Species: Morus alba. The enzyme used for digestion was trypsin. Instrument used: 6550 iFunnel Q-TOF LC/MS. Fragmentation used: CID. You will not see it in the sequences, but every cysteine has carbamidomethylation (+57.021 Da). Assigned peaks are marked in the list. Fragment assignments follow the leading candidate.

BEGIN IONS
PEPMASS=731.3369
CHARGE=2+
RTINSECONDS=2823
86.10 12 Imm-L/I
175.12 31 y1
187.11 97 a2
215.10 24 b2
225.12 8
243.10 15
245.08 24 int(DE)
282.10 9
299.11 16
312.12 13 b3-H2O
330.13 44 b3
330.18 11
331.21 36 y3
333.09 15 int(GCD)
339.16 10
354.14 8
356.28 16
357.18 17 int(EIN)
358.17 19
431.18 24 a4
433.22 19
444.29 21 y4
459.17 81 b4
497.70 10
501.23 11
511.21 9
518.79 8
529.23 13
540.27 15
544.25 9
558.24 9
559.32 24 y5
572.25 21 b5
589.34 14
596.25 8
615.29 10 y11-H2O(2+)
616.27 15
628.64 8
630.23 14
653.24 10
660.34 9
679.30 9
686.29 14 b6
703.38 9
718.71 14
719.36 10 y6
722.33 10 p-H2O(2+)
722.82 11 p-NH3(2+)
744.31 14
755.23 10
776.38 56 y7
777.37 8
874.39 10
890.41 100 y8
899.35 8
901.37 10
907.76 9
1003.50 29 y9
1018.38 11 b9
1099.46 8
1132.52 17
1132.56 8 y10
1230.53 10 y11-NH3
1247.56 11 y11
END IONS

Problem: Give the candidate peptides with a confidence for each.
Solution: DVDEINGCDIGVR
Confidence: 0.99
Alternatives: none found

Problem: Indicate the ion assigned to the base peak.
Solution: The peak at m/z 890.41 comes from y8, that is, the last 8 residues (NGCDIGVR), charge 1+.

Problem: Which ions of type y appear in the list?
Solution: y1, y3, y4, y5, y6, y7, y8, y9, y10 and y11.

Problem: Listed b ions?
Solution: b2, b3, b4, b5, b6 and b9.

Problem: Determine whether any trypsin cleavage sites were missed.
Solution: None were missed.